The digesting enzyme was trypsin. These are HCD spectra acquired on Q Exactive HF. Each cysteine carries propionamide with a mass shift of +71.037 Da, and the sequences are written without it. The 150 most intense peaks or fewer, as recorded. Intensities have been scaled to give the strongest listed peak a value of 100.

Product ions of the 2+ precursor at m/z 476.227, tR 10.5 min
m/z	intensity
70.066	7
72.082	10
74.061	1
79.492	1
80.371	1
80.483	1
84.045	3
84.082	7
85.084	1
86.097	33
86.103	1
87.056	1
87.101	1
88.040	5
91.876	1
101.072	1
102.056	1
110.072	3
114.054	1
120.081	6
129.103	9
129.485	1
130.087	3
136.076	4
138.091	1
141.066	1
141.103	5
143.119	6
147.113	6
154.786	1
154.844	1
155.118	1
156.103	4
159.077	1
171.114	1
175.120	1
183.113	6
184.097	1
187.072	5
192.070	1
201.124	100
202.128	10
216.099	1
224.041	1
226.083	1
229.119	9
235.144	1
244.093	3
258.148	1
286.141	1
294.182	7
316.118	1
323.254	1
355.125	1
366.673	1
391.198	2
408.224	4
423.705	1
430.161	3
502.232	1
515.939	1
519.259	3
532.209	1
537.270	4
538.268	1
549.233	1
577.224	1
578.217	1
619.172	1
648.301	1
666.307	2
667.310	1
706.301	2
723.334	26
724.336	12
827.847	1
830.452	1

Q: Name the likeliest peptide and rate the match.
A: DLGEENFK
Match confidence: very strong, 99%

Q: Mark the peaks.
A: [(147.113, "y1"), (294.182, "y2"), (408.224, "y3"), (537.270, "y4"), (666.307, "y5"), (723.334, "y6"), (229.119, "b2"), (286.141, "b3"), (129.103, "y1-H2O"), (130.087, "y1-NH3"), (391.198, "y3-NH3"), (519.259, "y4-H2O"), (648.301, "y5-H2O"), (706.301, "y6-NH3"), (88.040, "a1"), (201.124, "a2"), (258.148, "a3"), (143.119, "LG-CO internal"), (159.077, "GE-CO internal"), (171.114, "LG internal"), (187.072, "GE internal"), (216.099, "EN-CO internal"), (226.083, "EN-H2O internal"), (244.093, "EN internal"), (430.161, "GEEN internal"), (84.045, "imm. E-H2O"), (84.082, "imm. K-NH3"), (86.097, "imm. L/I"), (87.056, "imm. N"), (102.056, "imm. E"), (120.081, "imm. F"), (85.084, "imm. K-NH3 iso1"), (87.101, "imm. L/I iso1"), (202.128, "a2 iso1"), (538.268, "y4 iso1"), (667.310, "y5 iso1"), (724.336, "y6 iso1")]